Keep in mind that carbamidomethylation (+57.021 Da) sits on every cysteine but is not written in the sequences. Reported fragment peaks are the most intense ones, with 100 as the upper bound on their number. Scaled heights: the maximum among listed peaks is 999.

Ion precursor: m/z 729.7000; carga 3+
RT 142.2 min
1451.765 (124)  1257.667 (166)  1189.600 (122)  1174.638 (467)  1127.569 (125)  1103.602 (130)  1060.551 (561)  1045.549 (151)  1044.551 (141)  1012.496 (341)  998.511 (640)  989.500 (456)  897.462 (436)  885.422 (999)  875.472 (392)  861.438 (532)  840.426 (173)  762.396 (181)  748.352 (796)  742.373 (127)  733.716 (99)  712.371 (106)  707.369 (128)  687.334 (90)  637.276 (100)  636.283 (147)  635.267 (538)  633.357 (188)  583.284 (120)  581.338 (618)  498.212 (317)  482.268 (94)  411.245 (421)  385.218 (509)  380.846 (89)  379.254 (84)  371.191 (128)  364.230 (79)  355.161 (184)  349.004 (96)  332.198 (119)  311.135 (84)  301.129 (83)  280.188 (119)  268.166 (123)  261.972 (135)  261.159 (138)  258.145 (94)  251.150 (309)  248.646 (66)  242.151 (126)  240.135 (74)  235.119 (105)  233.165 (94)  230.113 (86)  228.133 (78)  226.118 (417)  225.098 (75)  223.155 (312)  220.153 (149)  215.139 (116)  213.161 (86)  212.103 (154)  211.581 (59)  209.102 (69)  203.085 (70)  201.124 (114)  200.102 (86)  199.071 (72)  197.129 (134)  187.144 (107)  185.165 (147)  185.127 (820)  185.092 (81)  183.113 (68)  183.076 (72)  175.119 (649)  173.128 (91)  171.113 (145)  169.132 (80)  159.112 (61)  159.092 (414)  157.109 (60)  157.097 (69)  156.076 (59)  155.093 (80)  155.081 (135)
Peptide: RVEPVCSGLQ[Deamidated]AQILHCYR
Chance of being right: 60%
Close rivals: RVEPVCSGLQAQILHCYR with an M+1 precursor (40%)
Deamidation and a 13C precursor both add about 1 Da.
Protein's organism: Homo sapiens
Peaks accounted for (top candidate):
y(1)-H2O: 157.11
y(1): 175.12
int SGL-H2O: 240.14
int SGL: 258.15
b(6)^2: 371.19
b(3): 385.22
b(4): 482.27
y(3): 498.21
b(5): 581.34
y(4): 635.27
y(5): 748.35
y(6): 861.44
b(8): 885.42
y(7): 989.50
b(9): 998.51
y(8): 1060.55
b(10): 1127.57
y(9): 1189.60

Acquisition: Species: Homo sapiens. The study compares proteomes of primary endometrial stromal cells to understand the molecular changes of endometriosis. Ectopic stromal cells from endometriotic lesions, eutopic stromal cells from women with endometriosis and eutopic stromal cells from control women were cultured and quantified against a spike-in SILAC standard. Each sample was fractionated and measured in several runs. The sample: material: eutopic endometrial stromal cells; method: SILAC spike-in standard, Q Exactive LC-MS/MS. Digestion of the proteins employed trypsin. Precursors were fragmented using HCD.